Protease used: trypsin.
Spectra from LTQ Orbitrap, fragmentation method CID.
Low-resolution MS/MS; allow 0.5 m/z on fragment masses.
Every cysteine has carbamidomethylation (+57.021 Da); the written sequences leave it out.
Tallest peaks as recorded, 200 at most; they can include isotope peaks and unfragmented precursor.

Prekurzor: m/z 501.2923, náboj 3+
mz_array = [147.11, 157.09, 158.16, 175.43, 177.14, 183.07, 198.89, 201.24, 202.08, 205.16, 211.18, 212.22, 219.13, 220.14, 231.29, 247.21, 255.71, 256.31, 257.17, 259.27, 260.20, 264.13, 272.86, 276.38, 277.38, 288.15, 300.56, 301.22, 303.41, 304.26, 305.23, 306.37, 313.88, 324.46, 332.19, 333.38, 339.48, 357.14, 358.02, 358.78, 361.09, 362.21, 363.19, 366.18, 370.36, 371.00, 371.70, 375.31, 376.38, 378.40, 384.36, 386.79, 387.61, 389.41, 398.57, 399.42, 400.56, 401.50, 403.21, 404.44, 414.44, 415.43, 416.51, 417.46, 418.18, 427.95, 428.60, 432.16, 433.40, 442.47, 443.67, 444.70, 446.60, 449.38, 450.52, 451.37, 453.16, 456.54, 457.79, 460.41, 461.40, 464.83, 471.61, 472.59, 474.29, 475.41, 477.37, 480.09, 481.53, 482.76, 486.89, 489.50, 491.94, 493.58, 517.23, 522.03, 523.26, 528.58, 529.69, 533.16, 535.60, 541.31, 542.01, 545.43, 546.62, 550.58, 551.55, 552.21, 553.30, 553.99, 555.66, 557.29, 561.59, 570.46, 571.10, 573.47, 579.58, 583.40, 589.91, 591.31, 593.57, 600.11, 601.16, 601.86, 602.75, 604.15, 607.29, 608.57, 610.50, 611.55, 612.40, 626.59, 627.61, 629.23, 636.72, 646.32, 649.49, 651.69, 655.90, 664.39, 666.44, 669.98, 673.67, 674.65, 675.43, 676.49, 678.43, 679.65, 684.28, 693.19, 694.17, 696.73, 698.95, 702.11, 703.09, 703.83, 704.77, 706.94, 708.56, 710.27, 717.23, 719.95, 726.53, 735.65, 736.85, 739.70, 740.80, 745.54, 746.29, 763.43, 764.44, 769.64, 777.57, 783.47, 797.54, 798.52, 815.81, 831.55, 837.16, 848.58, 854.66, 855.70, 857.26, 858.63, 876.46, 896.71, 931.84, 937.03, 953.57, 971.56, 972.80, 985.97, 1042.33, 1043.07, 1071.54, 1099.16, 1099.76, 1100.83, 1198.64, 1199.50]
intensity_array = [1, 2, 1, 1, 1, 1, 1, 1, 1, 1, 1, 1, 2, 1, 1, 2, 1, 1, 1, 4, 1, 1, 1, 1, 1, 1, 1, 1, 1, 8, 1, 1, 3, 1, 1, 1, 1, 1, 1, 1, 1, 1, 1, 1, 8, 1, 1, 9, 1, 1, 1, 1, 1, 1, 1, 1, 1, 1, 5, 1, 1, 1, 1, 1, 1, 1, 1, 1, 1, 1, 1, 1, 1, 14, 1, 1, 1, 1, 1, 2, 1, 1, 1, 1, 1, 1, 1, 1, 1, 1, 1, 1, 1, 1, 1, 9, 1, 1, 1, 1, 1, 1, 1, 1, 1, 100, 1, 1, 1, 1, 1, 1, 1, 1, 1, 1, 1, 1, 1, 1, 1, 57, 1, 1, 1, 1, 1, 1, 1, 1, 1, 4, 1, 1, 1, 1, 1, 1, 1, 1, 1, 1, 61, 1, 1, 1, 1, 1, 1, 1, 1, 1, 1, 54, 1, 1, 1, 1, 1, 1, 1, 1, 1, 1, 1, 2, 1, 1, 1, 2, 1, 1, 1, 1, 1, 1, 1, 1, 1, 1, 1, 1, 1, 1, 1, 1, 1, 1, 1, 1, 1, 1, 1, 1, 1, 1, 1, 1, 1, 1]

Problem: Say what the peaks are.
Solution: 259.27: b6²⁺ | 304.26: b3 | 313.88: y5²⁺ | 370.36: y6²⁺ | 375.31: a4 | 403.21: b4 | 449.38: y12³⁺ | 522.03: y9²⁺ | 550.58: y10²⁺ | 600.11: y11²⁺ | 626.59: y5 | 627.61: y5 M+1 | 673.67: y12²⁺ | 702.11: y13²⁺ | 763.43: b8 | 764.44: b8 M+1

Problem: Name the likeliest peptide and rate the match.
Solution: VGFVGGMDIPLIRK, high, 99%

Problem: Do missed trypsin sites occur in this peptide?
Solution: Number missed: 1, directly after R13.

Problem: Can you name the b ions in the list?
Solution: b3, b4, b6 and b8.

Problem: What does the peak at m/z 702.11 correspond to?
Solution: m/z 702.11 is due to y13²⁺, that is, the last 13 residues (GFVGGMDIPLIRK), charge 2+.

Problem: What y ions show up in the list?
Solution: y5, y6, y9, y10, y11, y12 and y13.